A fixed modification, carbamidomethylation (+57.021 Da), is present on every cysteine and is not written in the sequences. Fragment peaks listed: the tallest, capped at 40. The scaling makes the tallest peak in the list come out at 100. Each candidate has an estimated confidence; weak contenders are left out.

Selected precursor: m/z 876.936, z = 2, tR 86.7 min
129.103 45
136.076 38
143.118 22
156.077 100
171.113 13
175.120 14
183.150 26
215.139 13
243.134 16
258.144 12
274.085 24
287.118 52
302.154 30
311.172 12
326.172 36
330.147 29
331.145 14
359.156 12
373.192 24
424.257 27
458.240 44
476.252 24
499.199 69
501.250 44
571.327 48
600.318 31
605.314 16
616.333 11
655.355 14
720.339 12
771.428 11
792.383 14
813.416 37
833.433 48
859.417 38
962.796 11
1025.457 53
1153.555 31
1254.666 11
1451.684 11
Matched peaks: y1 +H (156.077), y2 +M (287.118), y4 +PD (499.199), y9 (1025.457), y10 +K (1153.555), b2 +AV (171.113), b3 +M (302.154), b4 +A (373.192), b5 +Q (501.250), b6 +V (600.318), b12 (1254.666), a2 (143.118), int. MAQ (331.145)
Sequence: AVMAQVKPGVSWPDMH (almost certain)
Molecular formula: C78H121N21O21S2
Calculated mass: 1751.8487 Da
Backbone bonds with an ion: 9 of 15
From protein: Xaa-Pro dipeptidase (NEMVEDRAFT_v1g236342, A7RHF5)
Protein positions: 315-330
Taxon: Nematostella vectensis
Peptide ends: one end was not made by the enzyme
Residues the ladder does not order: A1-V2, P8-W12, P13-D14

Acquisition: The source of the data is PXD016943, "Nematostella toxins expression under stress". The analysed material came from Nematostella vectensis. Sample details: material: whole polyps (3 females pooled); strain: North Carolina population; treatment: control (20 °C, normal conditions). Enzyme: trypsin. The instrument was Q Exactive, and the fragmentation method was HCD.